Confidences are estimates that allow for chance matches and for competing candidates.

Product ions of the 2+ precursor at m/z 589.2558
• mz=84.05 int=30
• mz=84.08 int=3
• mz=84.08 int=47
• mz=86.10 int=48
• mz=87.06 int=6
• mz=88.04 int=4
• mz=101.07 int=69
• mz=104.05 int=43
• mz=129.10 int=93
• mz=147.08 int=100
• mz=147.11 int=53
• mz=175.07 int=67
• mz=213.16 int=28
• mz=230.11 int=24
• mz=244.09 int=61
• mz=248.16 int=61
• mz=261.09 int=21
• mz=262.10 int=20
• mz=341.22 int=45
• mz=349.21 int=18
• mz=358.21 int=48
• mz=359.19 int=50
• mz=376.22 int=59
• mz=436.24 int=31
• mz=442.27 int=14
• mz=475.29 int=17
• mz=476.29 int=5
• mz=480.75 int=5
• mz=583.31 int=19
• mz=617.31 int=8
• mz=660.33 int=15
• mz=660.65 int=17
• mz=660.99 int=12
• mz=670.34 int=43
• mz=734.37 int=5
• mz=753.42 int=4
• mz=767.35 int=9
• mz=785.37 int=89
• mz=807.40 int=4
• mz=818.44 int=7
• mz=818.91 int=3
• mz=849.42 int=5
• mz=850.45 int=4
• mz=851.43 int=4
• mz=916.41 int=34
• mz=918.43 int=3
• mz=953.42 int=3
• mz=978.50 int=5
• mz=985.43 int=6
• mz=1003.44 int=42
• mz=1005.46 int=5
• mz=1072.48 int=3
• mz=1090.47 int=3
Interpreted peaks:
m/z 147.11: y1 +K
m/z 248.16: y2 +T
m/z 349.21: y3 +T
m/z 436.24: y4 +S
m/z 583.31: y5 +F
m/z 670.34: y6 +S
m/z 785.37: y7 +D
m/z 916.41: y8 +M
m/z 1003.44: y9 +S
m/z 1090.47: y10 +S
m/z 175.07: b2 +SS
m/z 262.10: b3 +S
m/z 129.10: y1-H2O
m/z 767.35: y7-H2O
m/z 985.43: y9-H2O
m/z 244.09: b3-H2O
m/z 147.08: a2
m/z 84.08: immonium K-NH3
m/z 88.04: immonium D
m/z 104.05: immonium M
Call: SSSMDSFSTTK
Assignment confidence: 99%
Modified residues: none
Elemental formula: C47H76N12O21S
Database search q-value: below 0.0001
Protein: Exonuclease 1 (Exo1, Q9QZ11)
Species: Mus musculus

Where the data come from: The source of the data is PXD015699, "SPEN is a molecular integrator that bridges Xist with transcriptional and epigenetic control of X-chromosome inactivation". organism=Mus musculus. Experimental condition: material: nuclear extract; extract: GFP-trap immunoprecipitate. Peptides were generated by digestion with trypsin. Instrument = Q Exactive HF-X; fragmentation = HCD.